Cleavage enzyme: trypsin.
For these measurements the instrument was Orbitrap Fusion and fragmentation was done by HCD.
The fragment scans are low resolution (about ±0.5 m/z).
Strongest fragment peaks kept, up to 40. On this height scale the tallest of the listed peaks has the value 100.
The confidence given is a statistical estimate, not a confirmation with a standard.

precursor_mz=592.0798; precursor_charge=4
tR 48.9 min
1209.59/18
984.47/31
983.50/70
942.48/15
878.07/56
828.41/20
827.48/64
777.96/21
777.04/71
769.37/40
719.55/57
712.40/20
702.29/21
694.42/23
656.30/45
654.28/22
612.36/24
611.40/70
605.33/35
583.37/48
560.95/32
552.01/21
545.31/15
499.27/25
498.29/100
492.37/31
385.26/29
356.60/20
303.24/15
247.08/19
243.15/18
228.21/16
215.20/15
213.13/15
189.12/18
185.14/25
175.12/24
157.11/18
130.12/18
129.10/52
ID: RVELITTDGFLHPNQVLKER
P(correct): 99%
Monoisotopic mass: 2364.2914 Da
Precursor mass error: -0.5 ppm
Explained intensity: 71%
Measured neutral mass: 2364.290 Da
Stretches of unproven order: R1-E3, G9-L11, P13-V16, L17-E19
Marked peaks: y1 (175.12), y4 (545.31), y8 (983.50), y8++ (492.37), y9++ (560.95), y12++ (719.55), y13++ (777.04), y14++ (827.48), y15++ (878.07), b3 (385.26), b4 (498.29), b5 (611.40), b6 (712.40), b6++ (356.60), y1-H2O (157.11), b6-H2O (694.42), a1 (129.10), a2 (228.21), a5 (583.37), y14+++ or y9-H2O++ (552.01), b4 isotope (499.27), b5 isotope (612.36), y8 isotope (984.47)